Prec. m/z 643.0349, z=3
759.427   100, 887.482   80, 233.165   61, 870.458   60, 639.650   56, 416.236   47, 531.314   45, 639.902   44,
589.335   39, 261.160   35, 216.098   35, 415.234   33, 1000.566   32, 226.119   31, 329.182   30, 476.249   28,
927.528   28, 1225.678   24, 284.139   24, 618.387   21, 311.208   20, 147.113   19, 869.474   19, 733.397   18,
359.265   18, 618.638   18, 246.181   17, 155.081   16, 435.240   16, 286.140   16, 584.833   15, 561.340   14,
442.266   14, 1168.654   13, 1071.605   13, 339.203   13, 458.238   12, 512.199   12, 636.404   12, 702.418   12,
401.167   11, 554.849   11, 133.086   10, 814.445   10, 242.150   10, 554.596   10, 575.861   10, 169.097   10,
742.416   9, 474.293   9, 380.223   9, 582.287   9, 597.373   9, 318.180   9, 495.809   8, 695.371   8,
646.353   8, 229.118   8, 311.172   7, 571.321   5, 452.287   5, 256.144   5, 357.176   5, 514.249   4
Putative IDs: {"FISQIIGPAIQDLGDIVK": 0.99}
Mods: none; Molecular formula: C89H147N21O26; Calculated monoisotopic mass: 1926.0826 Da; Precursor mass error: +0.1 ppm; Matched intensity: 60%; Bonds covered: 13 of 17; Source protein: Sll1272 protein (sll1272, P73542); Location: 31-48; Measured neutral mass: 1926.083 Da
Fragment matches:
y1: 147.113
y2: 246.181
y3: 359.265
y4: 474.293
y5: 531.314
y8: 887.482
y9: 1000.566
y10: 1071.605
y11++: 584.833
y12: 1225.678
b2: 261.160
b4: 476.249
b5: 589.335
b6: 702.418
b9: 927.528
y8-H2O: 869.474
y8-NH3: 870.458
y8-H2O++: 435.240
b4-H2O: 458.238
b5-H2O: 571.321
b7-NH3: 742.416
a2: 233.165
a5: 561.340
internal GP: 155.081
internal PA: 169.097
internal SQ: 216.098
internal GPA: 226.119
internal DL: 229.118
internal QI: 242.150
internal DLG: 286.140
internal ISQ-H2O: 311.172
internal ISQ: 329.182
internal IGPA: 339.203
internal IQD: 357.176
internal DLGD: 401.167
internal ISQI: 442.266

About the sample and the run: Sample source (organism): Synechocystis sp. PCC 6803 substr. GT-I. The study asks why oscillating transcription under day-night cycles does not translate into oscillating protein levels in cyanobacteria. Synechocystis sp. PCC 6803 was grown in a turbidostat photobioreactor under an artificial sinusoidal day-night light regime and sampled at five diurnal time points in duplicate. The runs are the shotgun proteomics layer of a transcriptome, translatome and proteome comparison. Conditions of this sample: strain: PCC 6803 substrain GT-I; material: cells; medium: BG-11; setting: turbidostat photobioreactor, artificial day-night light regime, 7% CO2. Proteins were subjected to digestion with trypsin. MS2 spectra: HCD, acquired on Q Exactive HF.